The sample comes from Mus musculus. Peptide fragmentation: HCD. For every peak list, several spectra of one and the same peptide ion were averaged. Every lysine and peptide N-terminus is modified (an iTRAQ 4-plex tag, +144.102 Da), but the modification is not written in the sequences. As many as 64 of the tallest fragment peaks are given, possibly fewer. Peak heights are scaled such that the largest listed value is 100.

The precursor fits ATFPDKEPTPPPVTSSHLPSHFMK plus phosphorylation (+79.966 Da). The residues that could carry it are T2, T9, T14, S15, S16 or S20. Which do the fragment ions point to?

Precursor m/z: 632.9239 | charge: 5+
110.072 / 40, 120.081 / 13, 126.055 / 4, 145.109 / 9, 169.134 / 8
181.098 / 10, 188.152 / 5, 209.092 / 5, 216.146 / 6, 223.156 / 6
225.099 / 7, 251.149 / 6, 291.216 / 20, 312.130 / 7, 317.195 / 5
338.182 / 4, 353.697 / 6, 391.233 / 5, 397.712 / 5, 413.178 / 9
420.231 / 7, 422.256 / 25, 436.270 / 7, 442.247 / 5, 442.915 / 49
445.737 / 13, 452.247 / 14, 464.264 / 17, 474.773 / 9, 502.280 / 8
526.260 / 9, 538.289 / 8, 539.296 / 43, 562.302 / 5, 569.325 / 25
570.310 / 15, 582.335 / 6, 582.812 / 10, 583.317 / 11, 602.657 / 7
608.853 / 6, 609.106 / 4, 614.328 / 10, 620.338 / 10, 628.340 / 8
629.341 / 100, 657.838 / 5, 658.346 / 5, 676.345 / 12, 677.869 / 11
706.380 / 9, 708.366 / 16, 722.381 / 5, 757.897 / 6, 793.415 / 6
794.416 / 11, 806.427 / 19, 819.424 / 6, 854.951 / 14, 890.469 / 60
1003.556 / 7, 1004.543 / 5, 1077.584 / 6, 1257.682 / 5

The site is T9, that is, ATFPDKEPT[+79.9663]PPPVTSSHLPSHFMK. Localization to T9 is in line with y14+++ at 570.310, y11++ at 708.366 and y13++ at 806.427; localization to T14 is not. Modification at T9 explains y14+++ at 570.310, y11++ at 708.366 and y13++ at 806.427; modification at S15 does not. Putting the modification on T9 matches b3 at 464.264, b7++ at 539.296 and b5 at 676.345; putting it on T2 does not.

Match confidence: 0.99
Interpreted peaks:
- immonium H, 110.072
- immonium F, 120.081
- intact tag, 145.109
- a1, 188.152
- b1, 216.146
- internal-HL-CO, 223.156
- internal-SH, 225.099
- internal-HL, 251.149
- y1, 291.216
- internal-SSH, 312.130
- b2, 317.195
- internal-SHL, 338.182
- y4++, 353.697
- internal-PPPV, 391.233
- internal-TSSH, 413.178
- y2, 422.256
- a3, 436.270
- y6++, 445.737
- b3, 464.264
- b6++, 474.773
- y7++, 502.280
- b7++, 539.296
- y8-NH3++, 562.302
- y3, 569.325
- y14+++, 570.310
- y15+++, 602.657
- y9++, 614.328
- y10++, 657.838
- y10++ isotope, 658.346
- b5, 676.345
- b10-H3PO4++, 677.869
- y4, 706.380
- y11++, 708.366
- y12++, 757.897
- y5, 793.415
- y13++, 806.427
- y14++, 854.951
- y6, 890.469
- y7, 1003.556
- y7 isotope, 1004.543
- b7, 1077.584
- b9-H3PO4, 1257.682